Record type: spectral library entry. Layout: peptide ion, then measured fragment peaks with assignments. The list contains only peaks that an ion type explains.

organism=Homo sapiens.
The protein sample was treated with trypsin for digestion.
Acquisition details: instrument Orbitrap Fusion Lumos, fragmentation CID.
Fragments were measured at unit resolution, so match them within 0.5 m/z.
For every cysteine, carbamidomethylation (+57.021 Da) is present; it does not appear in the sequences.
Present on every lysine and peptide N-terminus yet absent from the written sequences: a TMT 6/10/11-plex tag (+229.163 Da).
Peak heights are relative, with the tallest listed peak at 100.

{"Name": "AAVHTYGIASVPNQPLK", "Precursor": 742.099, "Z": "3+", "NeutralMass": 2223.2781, "peak_list": [[376.30, 7, "y1"], [463.32, 22, "y6(2+)"], [521.74, 7, "b8(2+)"], [557.59, 49, "b9(2+)"], [586.52, 25, "y3"], [587.44, 12, "y3 13C"], [592.13, 50, "y9(2+) or b10-H2O(2+)"], [601.13, 15, "b10(2+)"], [677.37, 20, "y11(2+)"], [820.33, 22, "b14(2+)"], [872.52, 8, "b6"], [925.65, 100, "y6"], [926.62, 70, "y6 13C"], [1299.76, 6, "b11"]]}
Assignment confidence: 0.99

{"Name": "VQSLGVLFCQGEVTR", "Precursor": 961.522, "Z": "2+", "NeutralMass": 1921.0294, "peak_list": [[301.24, 9, "a1"], [329.24, 14, "b1"], [457.29, 25, "b2"], [516.40, 8, "a3"], [526.35, 6, "b3-H2O"], [544.42, 36, "b3"], [561.40, 8, "y5"], [629.40, 12, "a4"], [639.47, 12, "b4-H2O"], [657.42, 24, "b4"], [714.50, 42, "b5"], [785.67, 11, "a6"], [813.59, 59, "b6"], [832.54, 8, "y7-NH3"], [849.39, 24, "y7"], [926.63, 47, "b7"], [927.65, 5, "b7 13C"], [952.77, 20, "p-H2O(2+)"], [996.55, 42, "y8"], [997.54, 5, "y8 13C"], [1045.74, 6, "a8"], [1073.73, 26, "b8"], [1109.63, 68, "y9"], [1110.71, 5, "y9 13C"], [1208.72, 17, "y10"], [1233.75, 13, "b9"], [1265.67, 100, "y11"], [1266.53, 9, "y11 13C"], [1361.78, 9, "b10"], [1378.78, 32, "y12"], [1418.76, 5, "b11"], [1465.76, 51, "y13"], [1547.92, 24, "b12"], [1575.77, 6, "y14-H2O"], [1576.77, 16, "y14-NH3"], [1593.89, 62, "y14"], [1594.80, 6, "y14 13C"], [1646.83, 8, "b13"], [1747.97, 10, "b14"]]}
Assignment confidence: 0.99

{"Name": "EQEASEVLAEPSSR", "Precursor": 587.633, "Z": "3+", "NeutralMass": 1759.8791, "peak_list": [[359.27, 5, "b1"], [380.28, 8, "y7(2+)"], [446.24, 67, "y4"], [447.32, 4, "y4 13C"], [452.31, 10, "b6(2+)"], [501.83, 97, "b7(2+)"], [558.36, 100, "b8(2+)"], [573.28, 6, "y11(2+)"], [575.35, 50, "y5"], [576.44, 9, "y5 13C"], [593.84, 25, "b9(2+)"], [646.33, 62, "y6"], [647.40, 5, "y6 13C"], [658.40, 47, "b10(2+)"], [687.46, 13, "b4"], [759.45, 24, "y7"], [903.47, 17, "b6"], [1002.58, 20, "b7"], [1115.65, 4, "b8"]]}
Assignment confidence: 0.99

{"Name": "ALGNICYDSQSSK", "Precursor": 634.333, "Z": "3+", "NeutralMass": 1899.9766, "peak_list": [[376.28, 54, "y1"], [383.28, 6, "y5(2+)"], [429.70, 12, "b6(2+)"], [463.35, 72, "y2"], [511.43, 8, "b7(2+)"], [522.37, 7, "y7(2+)"], [550.38, 76, "y3"], [551.34, 6, "y3 13C"], [568.96, 15, "b8(2+)"], [585.48, 11, "b4"], [593.34, 7, "y8-H2O(2+)"], [602.42, 9, "y8(2+)"], [612.36, 48, "b9(2+)"], [667.54, 20, "b10-H2O(2+)"], [676.41, 22, "b10(2+)"], [678.43, 11, "y4"], [698.51, 37, "b5"], [711.01, 37, "b11-H2O(2+)"], [719.99, 100, "b11(2+)"], [754.43, 34, "b12-H2O(2+)"], [765.42, 10, "y5"], [858.54, 32, "b6"], [880.56, 6, "y6"], [1021.60, 18, "b7"], [1136.65, 16, "b8"], [1223.78, 6, "b9"]]}
Assignment confidence: 0.99

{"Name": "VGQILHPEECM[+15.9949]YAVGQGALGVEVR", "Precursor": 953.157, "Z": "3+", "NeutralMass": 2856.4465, "peak_list": [[403.30, 10, "y3"], [439.44, 9, "b6(2+)"], [514.31, 10, "b3"], [552.61, 16, "b8(2+)"], [559.41, 27, "y5"], [617.11, 13, "b9(2+)"], [627.52, 15, "b4"], [697.25, 17, "b10(2+)"], [740.61, 36, "b5"], [741.57, 14, "b5 13C"], [743.50, 10, "y7"], [770.67, 30, "b11(2+)"], [800.53, 35, "y8"], [801.57, 15, "y8 13C"], [849.72, 16, "a6"], [851.89, 20, "b12(2+)"], [877.63, 83, "b6"], [878.66, 46, "b6 13C"], [887.40, 37, "b13(2+)"], [928.52, 18, "y9"], [929.51, 11, "y9 13C"], [933.66, 9, "y17-H2O(2+)"], [936.89, 25, "b14(2+)"], [965.82, 9, "b15(2+)"], [985.59, 100, "y10"], [986.60, 64, "y10 13C"], [991.34, 63, "y18(2+)"], [1029.85, 31, "b16(2+)"], [1084.66, 37, "y11"], [1093.74, 20, "b18(2+)"], [1150.45, 28, "b19(2+)"], [1155.72, 30, "y12"], [1156.67, 18, "y12 13C"], [1179.03, 15, "b20(2+)"], [1293.13, 20, "b22(2+)"], [1318.77, 16, "y13"], [1319.68, 13, "y13 13C"], [1342.63, 18, "b23(2+)"]]}
Assignment confidence: 0.99